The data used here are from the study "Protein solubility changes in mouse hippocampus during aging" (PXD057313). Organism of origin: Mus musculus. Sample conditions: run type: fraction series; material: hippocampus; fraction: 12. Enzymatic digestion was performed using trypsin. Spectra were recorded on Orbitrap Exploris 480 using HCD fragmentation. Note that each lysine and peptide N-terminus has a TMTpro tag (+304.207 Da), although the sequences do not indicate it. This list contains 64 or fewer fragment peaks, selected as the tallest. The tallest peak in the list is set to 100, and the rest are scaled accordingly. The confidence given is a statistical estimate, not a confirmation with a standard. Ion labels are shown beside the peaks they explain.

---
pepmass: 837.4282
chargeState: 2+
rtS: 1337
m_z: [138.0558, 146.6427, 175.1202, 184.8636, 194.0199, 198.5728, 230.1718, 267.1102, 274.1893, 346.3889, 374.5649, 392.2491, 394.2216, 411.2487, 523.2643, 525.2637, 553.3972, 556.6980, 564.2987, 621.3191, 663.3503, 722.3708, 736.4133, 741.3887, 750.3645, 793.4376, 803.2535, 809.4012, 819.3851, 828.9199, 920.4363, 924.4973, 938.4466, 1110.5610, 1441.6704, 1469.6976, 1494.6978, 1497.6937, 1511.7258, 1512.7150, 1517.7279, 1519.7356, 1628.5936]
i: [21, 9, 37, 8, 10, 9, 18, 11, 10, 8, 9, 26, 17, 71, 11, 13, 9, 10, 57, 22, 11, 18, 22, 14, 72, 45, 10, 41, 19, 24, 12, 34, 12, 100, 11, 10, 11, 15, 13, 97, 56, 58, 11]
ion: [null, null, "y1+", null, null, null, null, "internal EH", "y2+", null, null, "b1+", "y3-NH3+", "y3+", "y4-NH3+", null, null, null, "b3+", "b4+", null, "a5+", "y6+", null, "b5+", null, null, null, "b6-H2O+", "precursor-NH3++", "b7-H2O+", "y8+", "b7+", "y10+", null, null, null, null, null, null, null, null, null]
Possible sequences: {"SGDGESTPVEHVR": "confident, 99%"}
PTMs: only the fixed ones; Elemental formula: C63[13C]7H113N19[15N]2O26; Precursor mass error: +4.6 ppm; Explained intensity: 52%; Stretches of unproven order: G2-D3, S6-T7, P8-E10